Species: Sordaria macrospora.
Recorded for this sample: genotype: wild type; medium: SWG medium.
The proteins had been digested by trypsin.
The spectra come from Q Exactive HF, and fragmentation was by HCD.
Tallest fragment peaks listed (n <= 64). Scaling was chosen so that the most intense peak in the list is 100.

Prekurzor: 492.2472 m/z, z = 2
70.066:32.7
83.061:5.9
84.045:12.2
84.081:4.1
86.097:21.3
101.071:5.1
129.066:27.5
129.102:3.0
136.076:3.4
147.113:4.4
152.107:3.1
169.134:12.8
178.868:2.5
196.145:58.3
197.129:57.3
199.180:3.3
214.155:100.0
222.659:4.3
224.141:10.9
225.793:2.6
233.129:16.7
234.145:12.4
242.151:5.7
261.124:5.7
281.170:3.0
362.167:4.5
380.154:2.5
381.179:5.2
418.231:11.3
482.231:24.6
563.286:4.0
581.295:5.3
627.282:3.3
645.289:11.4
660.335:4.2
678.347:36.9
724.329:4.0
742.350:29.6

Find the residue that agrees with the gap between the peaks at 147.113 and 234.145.
The gap amounts to 87.032; the matching residue is serine (S) at residue mass 87.032.

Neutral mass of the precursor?
Computed: 982.480 Da. Method: (m/z − 1.00728) × 2.

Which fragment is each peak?
214.155  a2
678.347  y6-CH4SO
70.066  imm. P
742.350  y6
482.231  y4
86.097  imm. L/I
233.129  internal PY-CO
234.145  y2
84.045  imm. Q-NH3
645.289  y5
418.231  y4-CH4SO
224.141  b2-H2O
242.151  b2
261.124  internal PY
581.295  y5-CH4SO
381.179  y3
101.071  a1
147.113  y1
84.081  imm. K-NH3
724.329  y6-H2O
136.076  imm. Y
627.282  y5-H2O
129.102  y1-H2O

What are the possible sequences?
{"QIPYTM[Oxidation]SK": "confident"}

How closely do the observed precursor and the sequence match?
The theoretical value, m/z 492.2470, yields a relative error of +0.5 ppm.

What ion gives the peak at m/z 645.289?
The signal at m/z 645.289 is annotated y5: the last 5 residues (YTMSK), charge 1+.

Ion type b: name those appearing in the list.
b2.